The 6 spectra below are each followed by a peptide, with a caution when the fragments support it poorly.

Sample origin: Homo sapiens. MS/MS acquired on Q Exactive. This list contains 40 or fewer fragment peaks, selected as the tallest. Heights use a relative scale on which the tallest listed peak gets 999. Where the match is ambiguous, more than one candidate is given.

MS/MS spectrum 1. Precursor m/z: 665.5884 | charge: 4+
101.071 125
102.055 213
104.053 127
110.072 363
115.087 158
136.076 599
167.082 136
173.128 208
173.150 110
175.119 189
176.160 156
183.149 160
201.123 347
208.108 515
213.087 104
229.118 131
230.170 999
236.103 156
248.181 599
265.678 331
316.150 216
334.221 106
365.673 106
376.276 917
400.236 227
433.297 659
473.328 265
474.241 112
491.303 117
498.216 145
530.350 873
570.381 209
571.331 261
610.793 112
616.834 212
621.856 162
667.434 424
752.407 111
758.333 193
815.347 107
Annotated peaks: no ion series assigned
Sequence: not identified
Precursor neutral mass: 2658.324 Da

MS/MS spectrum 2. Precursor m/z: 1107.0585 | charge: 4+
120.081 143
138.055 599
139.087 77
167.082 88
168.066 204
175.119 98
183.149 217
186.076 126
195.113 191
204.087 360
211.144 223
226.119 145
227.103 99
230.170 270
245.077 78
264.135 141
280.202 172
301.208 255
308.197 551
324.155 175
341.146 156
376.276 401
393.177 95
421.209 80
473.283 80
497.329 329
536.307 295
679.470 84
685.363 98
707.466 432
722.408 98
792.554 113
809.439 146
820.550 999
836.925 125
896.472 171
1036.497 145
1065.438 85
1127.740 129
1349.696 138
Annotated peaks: no ion series assigned
Sequence: not identified
Precursor neutral mass: 4424.205 Da

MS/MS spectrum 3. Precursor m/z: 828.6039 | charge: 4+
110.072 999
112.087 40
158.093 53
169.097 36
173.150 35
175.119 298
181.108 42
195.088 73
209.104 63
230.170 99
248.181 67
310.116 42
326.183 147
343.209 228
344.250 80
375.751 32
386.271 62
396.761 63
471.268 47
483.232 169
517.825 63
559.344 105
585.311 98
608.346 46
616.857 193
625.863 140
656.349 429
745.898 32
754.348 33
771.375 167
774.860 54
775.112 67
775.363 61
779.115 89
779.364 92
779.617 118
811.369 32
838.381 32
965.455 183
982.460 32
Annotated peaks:
y1: 175.119
y3: 343.209
y4: 471.268
y5: 585.311
y6: 656.349
y7: 771.375
y9: 965.455
y9^2: 483.232
b1: 386.271
b4^2: 396.761
b6^2: 517.825
y1-NH3: 158.093
y3-NH3: 326.183
y7-NH3: 754.348
y8-NH3: 811.369
b7-H3PO4^2: 559.344
b8-H3PO4^2: 616.857
b10-H3PO4^2: 745.898
internal PA: 169.097
internal AH-CO: 181.108
internal HG: 195.088
internal AH: 209.104
internal HGD: 310.116
Imm-H: 110.072
Imm-R-NH3: 112.087
intact tag: 230.170
Sequence: [+229.1629]-RLHRIET[+79.9663]DEEES[+79.9663]C[+57.0215]DNAHGDANQPAR as its M+2 isotope (95%)
PTMs: a TMT 6/10/11-plex tag on the N-terminus, phosphorylation on T7, phosphorylation on S12 and carbamidomethylation on C13; Matched intensity: 80%; From protein: Remodeling and spacing factor 1 (RSF1, Q96T23); Protein's organism: Homo sapiens; Precursor neutral mass: 3310.386 Da (M+2 peak)

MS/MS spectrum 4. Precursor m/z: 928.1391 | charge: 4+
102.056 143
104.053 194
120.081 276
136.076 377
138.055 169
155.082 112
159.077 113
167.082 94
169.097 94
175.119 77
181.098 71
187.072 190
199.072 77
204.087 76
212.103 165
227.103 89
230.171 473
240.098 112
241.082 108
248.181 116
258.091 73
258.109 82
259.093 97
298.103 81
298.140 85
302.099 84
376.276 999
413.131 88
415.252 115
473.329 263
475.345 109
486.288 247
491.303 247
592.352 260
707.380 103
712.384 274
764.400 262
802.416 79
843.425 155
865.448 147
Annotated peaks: no ion series assigned
Sequence: no peptide assigned
Precursor neutral mass: 3708.527 Da

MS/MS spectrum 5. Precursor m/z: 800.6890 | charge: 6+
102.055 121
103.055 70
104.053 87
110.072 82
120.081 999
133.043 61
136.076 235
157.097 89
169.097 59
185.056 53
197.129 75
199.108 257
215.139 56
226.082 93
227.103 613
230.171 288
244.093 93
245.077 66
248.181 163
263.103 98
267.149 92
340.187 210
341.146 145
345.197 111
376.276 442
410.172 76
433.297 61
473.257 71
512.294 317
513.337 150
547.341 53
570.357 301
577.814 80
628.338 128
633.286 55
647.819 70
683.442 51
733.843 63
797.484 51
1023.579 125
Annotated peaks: no ion series assigned
Sequence: none found
Precursor neutral mass: 4798.090 Da

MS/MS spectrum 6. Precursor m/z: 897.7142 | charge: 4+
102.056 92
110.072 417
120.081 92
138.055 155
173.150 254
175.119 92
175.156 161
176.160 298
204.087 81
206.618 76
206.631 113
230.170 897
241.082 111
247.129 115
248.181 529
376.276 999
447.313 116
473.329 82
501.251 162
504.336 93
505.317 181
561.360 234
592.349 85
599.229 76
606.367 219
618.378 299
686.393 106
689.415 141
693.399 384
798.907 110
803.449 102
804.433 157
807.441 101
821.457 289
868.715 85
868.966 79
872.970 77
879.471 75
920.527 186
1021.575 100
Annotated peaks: no ion series assigned
Sequence: unassigned
Precursor neutral mass: 3586.828 Da